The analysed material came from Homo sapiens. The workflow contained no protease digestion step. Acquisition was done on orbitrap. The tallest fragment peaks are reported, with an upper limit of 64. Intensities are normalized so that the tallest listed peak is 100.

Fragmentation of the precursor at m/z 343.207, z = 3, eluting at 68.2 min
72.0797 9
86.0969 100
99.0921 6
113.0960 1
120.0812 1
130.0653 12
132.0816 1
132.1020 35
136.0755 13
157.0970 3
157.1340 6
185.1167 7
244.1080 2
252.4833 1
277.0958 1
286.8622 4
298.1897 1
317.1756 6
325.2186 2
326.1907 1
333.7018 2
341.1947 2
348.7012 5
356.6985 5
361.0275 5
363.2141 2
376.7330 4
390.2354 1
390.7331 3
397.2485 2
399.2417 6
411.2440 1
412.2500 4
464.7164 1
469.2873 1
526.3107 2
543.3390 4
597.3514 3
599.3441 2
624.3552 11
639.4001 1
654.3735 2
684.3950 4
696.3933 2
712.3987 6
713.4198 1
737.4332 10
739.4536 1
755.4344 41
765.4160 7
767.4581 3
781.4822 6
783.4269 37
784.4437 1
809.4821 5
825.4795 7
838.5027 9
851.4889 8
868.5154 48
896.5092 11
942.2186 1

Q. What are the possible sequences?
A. SPRKGWALL [99%]

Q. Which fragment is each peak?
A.
ion	m/z
Imm-L/I	86.10
a8	868.52
a7	755.43
b7	783.43
y1	132.10
b8	896.51
b7-H2O	765.42
b6^2+	356.70
a2	157.10
int. GW	244.11
b5	526.31
int. PRKGWA	696.39
b3	341.19
b4	469.29

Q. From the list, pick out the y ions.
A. y1.

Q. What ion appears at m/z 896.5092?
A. The annotation at m/z 896.5092 is b8, which stands for the first 8 residues (SPRKGWAL), charge 1+.

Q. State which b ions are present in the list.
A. b3, b4, b5, b6, b7 and b8.

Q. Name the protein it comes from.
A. Multifunctional procollagen lysine hydroxylase and glycosyltransferase LH3 (PLOD3, O60568), residues 702 to 710.